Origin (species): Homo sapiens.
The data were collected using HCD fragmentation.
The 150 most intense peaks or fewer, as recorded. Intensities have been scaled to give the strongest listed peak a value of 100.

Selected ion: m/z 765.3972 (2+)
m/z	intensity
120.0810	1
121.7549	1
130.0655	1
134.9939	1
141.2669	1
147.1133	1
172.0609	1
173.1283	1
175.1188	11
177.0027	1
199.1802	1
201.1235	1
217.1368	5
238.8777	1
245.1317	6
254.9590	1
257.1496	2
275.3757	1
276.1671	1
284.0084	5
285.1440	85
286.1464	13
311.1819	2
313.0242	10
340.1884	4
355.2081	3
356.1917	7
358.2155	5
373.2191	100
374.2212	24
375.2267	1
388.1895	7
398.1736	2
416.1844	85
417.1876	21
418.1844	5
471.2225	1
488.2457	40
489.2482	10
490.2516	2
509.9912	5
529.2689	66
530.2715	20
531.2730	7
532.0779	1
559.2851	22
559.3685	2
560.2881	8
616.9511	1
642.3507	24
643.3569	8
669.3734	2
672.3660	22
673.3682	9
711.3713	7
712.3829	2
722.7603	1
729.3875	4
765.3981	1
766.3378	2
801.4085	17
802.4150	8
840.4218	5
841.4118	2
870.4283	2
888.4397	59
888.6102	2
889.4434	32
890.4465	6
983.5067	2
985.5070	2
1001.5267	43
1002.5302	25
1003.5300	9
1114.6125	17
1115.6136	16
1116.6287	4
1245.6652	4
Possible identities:
- [+42.0106]-ELMLLSEIADPTR 0.99
Mods: acetylation on the N-terminus
Molecular formula: C66H112N16O23S
Calculated mass: 1528.7807 Da
Error: -0.6 ppm
Explained intensity: 93%
Cleavages seen: 12 of 12
Measured neutral mass: 1528.780 Da
Fragment matches: 175.1188 [y1] | 276.1671 [y2] | 373.2191 [y3] | 488.2457 [y4] | 559.2851 [y5] | 672.3660 [y6] | 801.4085 [y7] | 888.4397 [y8] | 1001.5267 [y9] | 1114.6125 [y10] | 172.0609 [b1] | 285.1440 [b2] | 416.1844 [b3] | 529.2689 [b4] | 642.3507 [b5] | 729.3875 [b6] | 355.2081 [y3-H2O] | 356.1917 [y3-NH3] | 471.2225 [y4-NH3] | 870.4283 [y8-H2O] | 983.5067 [y9-H2O] | 398.1736 [b3-H2O] | 711.3713 [b6-H2O] | 840.4218 [b7-H2O] | 257.1496 [a2] | 388.1895 [a3] | 765.3981 [precursor^2+] | 173.1283 [int(LS-CO)] | 201.1235 [int(LS)] | 217.1368 [int(LM-CO)] | 245.1317 [int(LM)] | 358.2155 [int(LML)] | 286.1464 [b2 isotope] | 374.2212 [y3 isotope] | 375.2267 [y3 2nd isotope] | 417.1876 [b3 isotope] | 489.2482 [y4 isotope] | 490.2516 [y4 2nd isotope] | 530.2715 [b4 isotope] | 531.2730 [b4 2nd isotope] | 560.2881 [y5 isotope] | 643.3569 [b5 isotope] | 673.3682 [y6 isotope] | 802.4150 [y7 isotope] | 889.4434 [y8 isotope] | 890.4465 [y8 2nd isotope] | 1002.5302 [y9 isotope] | 1003.5300 [y9 2nd isotope] | 1115.6136 [y10 isotope]